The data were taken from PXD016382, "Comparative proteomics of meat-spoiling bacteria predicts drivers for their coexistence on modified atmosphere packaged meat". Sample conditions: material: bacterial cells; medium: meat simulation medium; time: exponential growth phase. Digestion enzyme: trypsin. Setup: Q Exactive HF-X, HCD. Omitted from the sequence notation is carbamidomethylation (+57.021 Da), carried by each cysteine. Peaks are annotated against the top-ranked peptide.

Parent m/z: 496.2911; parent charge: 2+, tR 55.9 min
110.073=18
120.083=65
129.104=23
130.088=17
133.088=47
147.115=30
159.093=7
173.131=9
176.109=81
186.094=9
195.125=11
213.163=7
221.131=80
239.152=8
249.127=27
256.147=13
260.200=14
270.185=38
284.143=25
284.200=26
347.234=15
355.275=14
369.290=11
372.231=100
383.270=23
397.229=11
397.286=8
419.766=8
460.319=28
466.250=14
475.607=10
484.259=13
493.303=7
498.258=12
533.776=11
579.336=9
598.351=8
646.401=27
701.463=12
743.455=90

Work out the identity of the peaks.
y1	147.115
y2	260.200
y3	347.234
y4	460.319
y5	646.401
y6	743.455
y6^2+	372.231
b2	249.127
y1-H2O	129.104
y1-NH3	130.088
a2	221.131
internal-PW-CO	256.147
internal-PW	284.143
internal-PWL	397.229
internal-PWLS	484.259
immonium F	120.083
immonium W	159.093

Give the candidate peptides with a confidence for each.
FTPWLSLK (prob. 0.99)

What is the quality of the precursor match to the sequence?
Calculated m/z 496.2842 implies an error of +13.9 ppm.

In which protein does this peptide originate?
Post-transcriptional regulator (CKN69_12385, A0A5F0MT13, Carnobacterium divergens), residues 10 to 17.

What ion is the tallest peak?
The peak at m/z 372.231 comes from y6^2+, that is, the last 6 residues (PWLSLK), charge 2+.